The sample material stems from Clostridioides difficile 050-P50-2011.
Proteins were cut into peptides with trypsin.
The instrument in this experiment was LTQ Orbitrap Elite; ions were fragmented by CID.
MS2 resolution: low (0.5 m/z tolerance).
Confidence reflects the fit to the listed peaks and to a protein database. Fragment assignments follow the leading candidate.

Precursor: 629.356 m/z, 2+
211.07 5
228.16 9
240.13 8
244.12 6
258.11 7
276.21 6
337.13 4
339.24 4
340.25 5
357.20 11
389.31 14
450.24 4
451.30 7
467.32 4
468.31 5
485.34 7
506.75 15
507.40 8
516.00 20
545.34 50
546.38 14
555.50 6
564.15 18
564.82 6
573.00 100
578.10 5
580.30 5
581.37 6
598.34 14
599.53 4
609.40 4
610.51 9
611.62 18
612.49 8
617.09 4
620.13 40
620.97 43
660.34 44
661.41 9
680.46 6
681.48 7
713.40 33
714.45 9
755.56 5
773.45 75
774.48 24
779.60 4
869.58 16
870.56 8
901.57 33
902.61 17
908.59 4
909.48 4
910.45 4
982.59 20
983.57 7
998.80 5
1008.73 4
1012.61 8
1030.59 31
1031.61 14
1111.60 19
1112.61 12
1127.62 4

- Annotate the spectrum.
  276.21 y2 +EK, 389.31 y3 +L, 545.34 y5 +GV, 660.34 y6 +D, 773.45 y7 +L, 901.57 y8 +K, 451.30 y8²⁺, 1030.59 y9 +E, 516.00 y9²⁺, 573.00 y10²⁺ +N, 228.16 b2 +IN, 357.20 b3 +E, 485.34 b4 +K, 598.34 b5 +L, 713.40 b6 +D, 869.58 b8 +GV, 982.59 b9 +L, 1111.60 b10 +E, 258.11 y2-H2O, 1012.61 y9-H2O, 506.75 y9-H2O²⁺, 1127.62 y10-NH3, 211.07 b2-NH3, 339.24 b3-H2O, 340.25 b3-NH3, 467.32 b4-H2O, 468.31 b4-NH3, 580.30 b5-H2O, 581.37 b5-NH3, 620.13 precursor-H2O²⁺, 546.38 y5 M+1, 599.53 b5 M+1, 661.41 y6 M+1, 714.45 b6 M+1, 774.48 y7 M+1, 870.56 b8 M+1, 902.61 y8 M+1, 983.57 b9 M+1, 1031.61 y9 M+1, 1112.61 b10 M+1

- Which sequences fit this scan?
  INEKLDGVLEK
Assignment confidence: 0.99

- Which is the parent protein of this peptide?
  SPOR domain-containing protein (KRQ00_003633, A0A9P4DBA7), residues 28 to 38; number of other genes with the same peptide: 7.

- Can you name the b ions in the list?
  b2, b3, b4, b5, b6, b8, b9 and b10.